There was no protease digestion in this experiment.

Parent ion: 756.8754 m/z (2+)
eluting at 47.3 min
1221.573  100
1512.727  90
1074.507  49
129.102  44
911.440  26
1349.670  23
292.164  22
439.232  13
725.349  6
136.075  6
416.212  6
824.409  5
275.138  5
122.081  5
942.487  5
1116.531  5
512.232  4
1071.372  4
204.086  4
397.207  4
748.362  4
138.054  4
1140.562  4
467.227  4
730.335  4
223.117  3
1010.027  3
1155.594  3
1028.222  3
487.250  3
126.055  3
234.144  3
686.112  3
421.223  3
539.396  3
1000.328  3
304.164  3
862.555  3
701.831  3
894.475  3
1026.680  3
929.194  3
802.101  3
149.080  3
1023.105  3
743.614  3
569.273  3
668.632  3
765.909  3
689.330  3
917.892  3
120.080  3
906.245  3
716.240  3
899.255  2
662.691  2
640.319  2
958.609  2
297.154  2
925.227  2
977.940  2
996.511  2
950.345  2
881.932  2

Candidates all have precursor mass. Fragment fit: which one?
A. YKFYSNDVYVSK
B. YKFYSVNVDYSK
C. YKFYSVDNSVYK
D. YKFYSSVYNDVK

The answer is B.

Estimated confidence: near certain
Matched peaks:
1221.573	y10
1512.727	parent
1074.507	y9
129.102	y1-18
911.440	y8
1349.670	y11
292.164	b2
439.232	b3
725.349	y6
136.075	imm(Y)
824.409	y7
275.138	b2-17
1116.531	b9
512.232	y4
397.207	y3
748.362	parent-17^2
234.144	y2
421.223	b3-18
689.330	b5
120.080	imm(F)